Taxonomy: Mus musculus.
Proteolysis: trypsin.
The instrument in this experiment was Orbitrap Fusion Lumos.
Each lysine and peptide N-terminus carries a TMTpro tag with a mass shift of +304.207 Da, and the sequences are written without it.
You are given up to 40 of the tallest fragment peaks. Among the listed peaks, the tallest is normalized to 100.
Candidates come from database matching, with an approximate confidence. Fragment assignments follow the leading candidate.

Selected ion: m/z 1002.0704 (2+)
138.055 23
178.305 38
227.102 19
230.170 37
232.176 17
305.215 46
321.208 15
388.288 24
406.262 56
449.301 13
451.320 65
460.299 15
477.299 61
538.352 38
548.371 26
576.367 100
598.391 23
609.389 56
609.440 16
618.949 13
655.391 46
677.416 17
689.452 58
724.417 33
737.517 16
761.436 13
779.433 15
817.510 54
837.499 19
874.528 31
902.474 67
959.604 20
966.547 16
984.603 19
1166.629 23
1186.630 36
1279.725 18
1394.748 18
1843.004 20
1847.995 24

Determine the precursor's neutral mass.
Neutral mass = 2 × (m/z − 1.00728) = 2002.126 Da.

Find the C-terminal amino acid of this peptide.
K (lysine).

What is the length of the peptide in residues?
13 residues in total.

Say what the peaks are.
y1 +K: 451.320
y2 +S: 538.352
y3 +A: 609.389
y4 +D: 724.417
y5 +I: 837.499
y6 +E: 966.547
y8 +GY: 1186.630
b1 +T: 406.262
b2 +A: 477.299
b3 +V: 576.367
b4 +L: 689.452
b5 +Q: 817.510
b6 +G: 874.528
b8 +YE: 1166.629
b9 +I: 1279.725
b10 +D: 1394.748
a2: 449.301
a3: 548.371
tag ion: 305.215

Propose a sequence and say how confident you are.
TAVLQGYEIDASK, 99%

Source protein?
Teneurin-4 (Tenm4, Q3UHK6), residues 1157 to 1169.

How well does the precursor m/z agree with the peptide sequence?
The theoretical value, m/z 1002.0689, yields a relative error of +1.5 ppm.

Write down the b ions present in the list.
b1, b2, b3, b4, b5, b6, b8, b9 and b10.